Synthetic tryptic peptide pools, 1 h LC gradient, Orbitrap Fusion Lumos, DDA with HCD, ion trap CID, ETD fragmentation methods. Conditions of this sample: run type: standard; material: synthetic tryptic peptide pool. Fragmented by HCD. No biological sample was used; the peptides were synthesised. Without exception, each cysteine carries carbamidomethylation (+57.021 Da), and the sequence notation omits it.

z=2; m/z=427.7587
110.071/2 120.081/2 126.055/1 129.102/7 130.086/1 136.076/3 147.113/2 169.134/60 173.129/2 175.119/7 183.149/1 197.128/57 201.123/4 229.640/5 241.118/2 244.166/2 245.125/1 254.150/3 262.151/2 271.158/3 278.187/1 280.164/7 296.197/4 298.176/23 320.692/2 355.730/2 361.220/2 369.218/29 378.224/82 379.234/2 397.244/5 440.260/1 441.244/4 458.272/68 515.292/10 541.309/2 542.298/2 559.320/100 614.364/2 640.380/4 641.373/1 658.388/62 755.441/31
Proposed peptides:
1. VPVTPRVS (0.95)
Chemical formula: C38H67N11O11; Bonds covered: 5 of 7; Peptide ends: one end was not made by the enzyme; Residues whose order the peaks leave open: R6-S8
Fragment annotation: a2 (169.134) | VT-CO internal (173.129) | b2 (197.128) | VT internal (201.123) | y4(2+) (229.640) | y5-H2O(2+) (271.158) | b3-H2O (278.187) | y5(2+) (280.164) | b3 (296.197) | PVT internal (298.176) | y6-H2O(2+) (320.692) | y3 (361.220) | y7-H2O(2+) (369.218) | y7(2+) (378.224) | b4-H2O (379.234) | b4 (397.244) | y4-H2O (440.260) | y4-NH3 (441.244) | y4 (458.272) | y5-H2O (541.309) | y5-NH3 (542.298) | y5 (559.320) | y6-H2O (640.380) | y6-H2O isotope (641.373) | y6 (658.388) | y7 (755.441)